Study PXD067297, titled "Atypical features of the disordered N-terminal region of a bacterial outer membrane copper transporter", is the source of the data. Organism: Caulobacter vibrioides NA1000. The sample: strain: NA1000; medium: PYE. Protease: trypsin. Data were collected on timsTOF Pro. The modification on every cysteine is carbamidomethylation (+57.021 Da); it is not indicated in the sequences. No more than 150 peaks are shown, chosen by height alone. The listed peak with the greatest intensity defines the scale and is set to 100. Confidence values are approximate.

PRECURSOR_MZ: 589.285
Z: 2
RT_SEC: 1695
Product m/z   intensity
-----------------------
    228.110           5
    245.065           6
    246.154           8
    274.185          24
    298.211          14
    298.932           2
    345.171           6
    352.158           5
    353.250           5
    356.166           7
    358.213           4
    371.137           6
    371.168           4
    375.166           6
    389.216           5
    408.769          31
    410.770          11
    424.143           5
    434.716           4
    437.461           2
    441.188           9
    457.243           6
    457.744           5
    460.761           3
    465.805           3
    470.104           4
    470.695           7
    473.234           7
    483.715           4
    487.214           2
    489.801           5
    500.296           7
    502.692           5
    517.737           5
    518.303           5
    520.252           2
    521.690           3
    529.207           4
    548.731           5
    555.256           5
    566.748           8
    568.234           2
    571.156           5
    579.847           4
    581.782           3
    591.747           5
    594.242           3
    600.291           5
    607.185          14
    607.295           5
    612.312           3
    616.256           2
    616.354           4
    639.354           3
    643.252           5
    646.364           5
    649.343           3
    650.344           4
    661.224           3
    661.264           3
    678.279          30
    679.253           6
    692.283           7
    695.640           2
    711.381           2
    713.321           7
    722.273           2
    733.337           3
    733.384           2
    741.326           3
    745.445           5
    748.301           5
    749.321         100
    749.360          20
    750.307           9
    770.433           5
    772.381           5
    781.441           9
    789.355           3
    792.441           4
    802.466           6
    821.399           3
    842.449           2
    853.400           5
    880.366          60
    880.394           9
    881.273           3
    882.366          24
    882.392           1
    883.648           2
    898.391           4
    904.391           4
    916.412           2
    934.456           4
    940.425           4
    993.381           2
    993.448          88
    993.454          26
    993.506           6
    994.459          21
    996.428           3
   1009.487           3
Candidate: AILMACEDVR
Posterior probability: 0.99
Elemental formula: C48H84N14O16S2
Calculated mass: 1176.5631 Da
Backbone bonds with an ion: 6 of 9
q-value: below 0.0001
Protein's organism: Caulobacter vibrioides
Observed mass: 1176.555 Da
Termini: one end was not made by the enzyme
Order not shown by the fragments: A1-I2, C6-E7, V9-R10
Fragment ions: 274.19 (y2) | 298.21 (b3) | 358.21 (internal ILM) | 375.17 (y6^2+) | 389.22 (y3) | 500.30 (b5) | 661.26 (y5-NH3) | 678.28 (y5) | 749.32 (y6) | 789.36 (b7) | 880.37 (y7) | 904.39 (b8) | 993.45 (y8) | 994.46 (y8 iso1)